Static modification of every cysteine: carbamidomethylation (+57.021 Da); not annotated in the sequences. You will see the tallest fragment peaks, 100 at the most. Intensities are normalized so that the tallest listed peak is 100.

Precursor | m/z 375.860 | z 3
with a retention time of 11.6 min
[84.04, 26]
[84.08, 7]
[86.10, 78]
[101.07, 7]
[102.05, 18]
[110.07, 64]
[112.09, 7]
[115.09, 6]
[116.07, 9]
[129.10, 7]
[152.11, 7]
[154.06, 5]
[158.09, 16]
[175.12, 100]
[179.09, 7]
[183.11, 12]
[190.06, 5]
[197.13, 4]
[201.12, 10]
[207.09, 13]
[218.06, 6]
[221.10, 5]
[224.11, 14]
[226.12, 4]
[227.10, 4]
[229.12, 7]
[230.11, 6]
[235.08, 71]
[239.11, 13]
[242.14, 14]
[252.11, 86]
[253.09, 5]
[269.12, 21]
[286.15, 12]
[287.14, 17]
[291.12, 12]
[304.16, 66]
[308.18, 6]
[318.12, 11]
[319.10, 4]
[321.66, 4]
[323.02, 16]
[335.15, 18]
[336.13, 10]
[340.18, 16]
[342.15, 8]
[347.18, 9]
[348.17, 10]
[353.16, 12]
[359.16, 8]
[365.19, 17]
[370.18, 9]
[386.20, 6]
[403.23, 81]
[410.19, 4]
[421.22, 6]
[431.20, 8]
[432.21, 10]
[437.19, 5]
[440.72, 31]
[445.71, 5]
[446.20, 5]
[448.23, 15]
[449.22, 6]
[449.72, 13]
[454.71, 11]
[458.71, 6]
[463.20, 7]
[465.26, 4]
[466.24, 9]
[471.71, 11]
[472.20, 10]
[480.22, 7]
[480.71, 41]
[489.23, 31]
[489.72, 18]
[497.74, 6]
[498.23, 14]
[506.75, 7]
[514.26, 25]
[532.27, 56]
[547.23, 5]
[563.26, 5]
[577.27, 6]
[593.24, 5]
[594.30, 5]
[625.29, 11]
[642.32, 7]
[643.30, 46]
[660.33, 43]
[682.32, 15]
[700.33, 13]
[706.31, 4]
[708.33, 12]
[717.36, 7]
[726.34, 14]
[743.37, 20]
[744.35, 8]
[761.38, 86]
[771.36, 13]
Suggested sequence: LNHTQEVER
Assignment confidence: high
Modifications: none | Formula: C46H76N16O17 | Calculated mass: 1124.5574 Da | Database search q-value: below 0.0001 | From protein: Clathrin heavy chain (TGME49_290950, S8G8J0) | Location: 768-776 | Organism: Toxoplasma gondii | Order not shown by the fragments: none
Peak assignments: 175.12 (y1), 304.16 (y2), 403.23 (y3), 532.27 (y4), 660.33 (y5), 761.38 (y6), 449.72 (y7 2+), 506.75 (y8 2+), 365.19 (b3), 466.24 (b4), 594.30 (b5), 158.09 (y1-NH3), 286.15 (y2-H2O), 287.14 (y2-NH3), 386.20 (y3-NH3), 514.26 (y4-H2O), 642.32 (y5-H2O), 643.30 (y5-NH3), 321.66 (y5-H2O 2+), 743.37 (y6-H2O), 744.35 (y6-NH3), 440.72 (y7-H2O 2+), 497.74 (y8-H2O 2+), 498.23 (y8-NH3 2+), 347.18 (b3-H2O), 348.17 (b3-NH3), 448.23 (b4-H2O), 449.22 (b4-NH3), 577.27 (b5-NH3), 706.31 (b6-NH3), 370.18 (precursor-NH3 3+), 201.12 (internal EV-CO), 221.10 (internal HT-H2O), 224.11 (internal NH-CO), 229.12 (internal EV), 230.11 (internal TQ), 239.11 (internal HT), 252.11 (internal NH), 335.15 (internal NHT-H2O), 353.16 (internal NHT), 359.16 (internal TQE), 84.04 (imm. E-H2O), 86.10 (imm. L/I), 101.07 (imm. Q), 102.05 (imm. E), 110.07 (imm. H), 112.09 (imm. R-NH3)

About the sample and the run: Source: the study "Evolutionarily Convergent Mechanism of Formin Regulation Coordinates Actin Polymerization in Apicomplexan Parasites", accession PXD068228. The origin of the sample is Toxoplasma gondii ME49. Recorded for this sample: strain: ME49; extract: in-gel tryptic digest. Proteins were digested with trypsin. Measurements were performed with Orbitrap Eclipse as the instrument.